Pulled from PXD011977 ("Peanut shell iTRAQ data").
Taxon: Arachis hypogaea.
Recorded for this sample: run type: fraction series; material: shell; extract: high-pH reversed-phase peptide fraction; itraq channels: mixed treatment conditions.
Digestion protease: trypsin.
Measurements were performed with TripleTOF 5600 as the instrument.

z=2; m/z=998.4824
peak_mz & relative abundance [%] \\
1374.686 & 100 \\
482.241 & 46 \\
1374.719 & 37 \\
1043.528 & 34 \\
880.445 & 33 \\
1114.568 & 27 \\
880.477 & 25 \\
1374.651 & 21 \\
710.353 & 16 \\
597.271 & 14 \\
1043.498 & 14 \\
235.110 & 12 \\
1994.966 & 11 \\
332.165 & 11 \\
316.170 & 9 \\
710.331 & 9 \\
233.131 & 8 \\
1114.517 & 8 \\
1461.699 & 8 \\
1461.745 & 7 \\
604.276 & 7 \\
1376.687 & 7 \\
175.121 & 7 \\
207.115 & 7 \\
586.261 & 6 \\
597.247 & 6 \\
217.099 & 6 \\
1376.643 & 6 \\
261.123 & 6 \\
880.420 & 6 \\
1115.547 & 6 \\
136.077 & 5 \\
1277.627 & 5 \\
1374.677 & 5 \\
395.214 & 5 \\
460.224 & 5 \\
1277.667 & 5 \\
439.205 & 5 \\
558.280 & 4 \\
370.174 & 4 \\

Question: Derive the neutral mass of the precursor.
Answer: It is 1994.950 Da, since (m/z − 1.00728) × 2 gives that value.

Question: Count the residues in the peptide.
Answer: Residues: 19.

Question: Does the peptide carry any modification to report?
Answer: No modification to report.

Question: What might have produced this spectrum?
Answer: FSVGSGSPYAYGILDSGYR
Estimated probability: 0.99
Lower-ranked matches: -

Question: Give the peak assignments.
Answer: 175.121 y_1; 395.214 y_3; 482.241 y_4; 597.271 y_5; 710.353 y_6; 880.445 y_8; 1043.528 y_9; 1114.568 y_10; 1277.627 y_11; 1374.677 y_12; 1461.699 y_13; 235.110 b_2; 217.099 b_2-H2O; 316.170 b_3-H2O; 460.224 b_5-H2O; 604.276 b_7-H2O; 207.115 a_2; 332.165 int(PYA); 136.077 imm(Y)

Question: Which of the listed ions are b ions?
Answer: b2.

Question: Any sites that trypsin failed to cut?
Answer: It has none.

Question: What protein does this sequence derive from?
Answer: Proteasome subunit beta (Ahy_B10g102121, A0A444X199), residues 181 to 199 (shared; other genes: 1).

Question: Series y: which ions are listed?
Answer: y1, y3, y4, y5, y6, y8, y9, y10, y11, y12 and y13.